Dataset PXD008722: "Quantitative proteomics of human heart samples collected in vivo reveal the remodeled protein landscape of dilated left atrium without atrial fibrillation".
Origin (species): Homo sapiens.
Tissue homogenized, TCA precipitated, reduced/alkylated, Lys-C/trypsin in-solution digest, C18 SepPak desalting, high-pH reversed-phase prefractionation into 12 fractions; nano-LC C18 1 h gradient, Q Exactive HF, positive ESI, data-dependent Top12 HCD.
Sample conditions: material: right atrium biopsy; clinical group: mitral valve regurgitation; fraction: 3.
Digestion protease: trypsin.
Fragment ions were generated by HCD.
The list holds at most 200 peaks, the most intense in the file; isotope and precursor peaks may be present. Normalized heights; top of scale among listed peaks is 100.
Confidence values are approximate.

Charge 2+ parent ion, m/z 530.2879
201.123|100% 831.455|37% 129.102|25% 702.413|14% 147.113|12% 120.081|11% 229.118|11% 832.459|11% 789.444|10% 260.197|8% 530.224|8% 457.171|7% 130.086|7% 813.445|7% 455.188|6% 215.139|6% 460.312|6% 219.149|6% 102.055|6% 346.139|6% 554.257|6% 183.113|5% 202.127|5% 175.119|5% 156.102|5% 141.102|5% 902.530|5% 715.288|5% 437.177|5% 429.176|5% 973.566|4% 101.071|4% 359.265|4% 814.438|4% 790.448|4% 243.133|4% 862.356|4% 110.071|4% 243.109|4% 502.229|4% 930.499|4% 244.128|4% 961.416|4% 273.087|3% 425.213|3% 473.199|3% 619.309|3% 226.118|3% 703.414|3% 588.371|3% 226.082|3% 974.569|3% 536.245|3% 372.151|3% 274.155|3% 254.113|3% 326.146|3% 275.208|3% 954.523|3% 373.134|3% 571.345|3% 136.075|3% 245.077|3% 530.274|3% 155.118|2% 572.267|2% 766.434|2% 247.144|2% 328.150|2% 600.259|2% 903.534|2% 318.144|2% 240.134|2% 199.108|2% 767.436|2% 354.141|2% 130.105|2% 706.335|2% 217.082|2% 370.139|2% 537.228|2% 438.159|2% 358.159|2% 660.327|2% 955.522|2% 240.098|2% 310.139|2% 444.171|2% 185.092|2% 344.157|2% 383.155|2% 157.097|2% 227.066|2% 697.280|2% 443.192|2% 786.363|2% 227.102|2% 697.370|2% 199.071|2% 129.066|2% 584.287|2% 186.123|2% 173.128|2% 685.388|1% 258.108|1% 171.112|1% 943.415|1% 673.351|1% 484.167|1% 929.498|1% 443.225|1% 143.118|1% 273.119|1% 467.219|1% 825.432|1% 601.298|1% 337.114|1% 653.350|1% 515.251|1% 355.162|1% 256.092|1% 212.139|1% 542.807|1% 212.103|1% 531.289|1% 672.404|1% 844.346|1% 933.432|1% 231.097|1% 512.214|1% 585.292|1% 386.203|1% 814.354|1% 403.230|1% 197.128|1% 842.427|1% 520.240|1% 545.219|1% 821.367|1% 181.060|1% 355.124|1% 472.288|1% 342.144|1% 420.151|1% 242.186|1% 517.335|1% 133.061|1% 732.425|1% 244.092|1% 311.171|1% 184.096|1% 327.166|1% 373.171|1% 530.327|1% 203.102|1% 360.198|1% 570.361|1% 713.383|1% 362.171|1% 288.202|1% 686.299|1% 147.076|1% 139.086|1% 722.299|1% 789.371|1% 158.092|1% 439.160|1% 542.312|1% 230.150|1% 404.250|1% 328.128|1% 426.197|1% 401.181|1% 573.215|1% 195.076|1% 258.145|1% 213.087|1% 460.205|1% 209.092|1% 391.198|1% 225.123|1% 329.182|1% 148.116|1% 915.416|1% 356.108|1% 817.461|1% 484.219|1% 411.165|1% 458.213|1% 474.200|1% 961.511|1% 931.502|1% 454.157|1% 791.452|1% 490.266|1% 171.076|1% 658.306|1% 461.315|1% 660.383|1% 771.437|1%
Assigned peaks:
  101.071 imm. Q
  102.055 imm. E
  129.102 y1-H2O
  130.086 y1-NH3
  130.105 y1-H2O 13C
  147.113 y1
  148.116 y1 13C
  201.123 a2
  202.127 a2 13C
  215.139 int IE-CO
  225.123 int IE-H2O
  226.082 int EN-H2O
  229.118 b2
  242.186 y2-H2O
  243.109 int NQ
  243.133 int IE
  244.092 int EN
  260.197 y2
  311.171 int QTV-H2O
  326.146 int NQT-H2O
  329.182 int QTV
  344.157 int NQT
  354.141 int ENQ-H2O
  358.159 b3
  359.265 y3
  372.151 int ENQ
  443.225 int NQTV
  460.312 y4
  461.315 y4 13C
  473.199 int ENQT
  474.200 int ENQT 13C
  570.361 y5-H2O
  571.345 y5-NH3
  572.267 a5
  588.371 y5
  600.259 b5
  685.388 y6-NH3
  702.413 y6
  703.414 y6 13C
  813.445 y7-H2O
  831.455 y7
  832.459 y7 13C
Peptide candidates: {"DIENQTVLK": "99%"}
Modified residues: none | Calculated mass: 1058.5608 Da | Bonds covered: 7 of 8 | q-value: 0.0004 | Taxon: Homo sapiens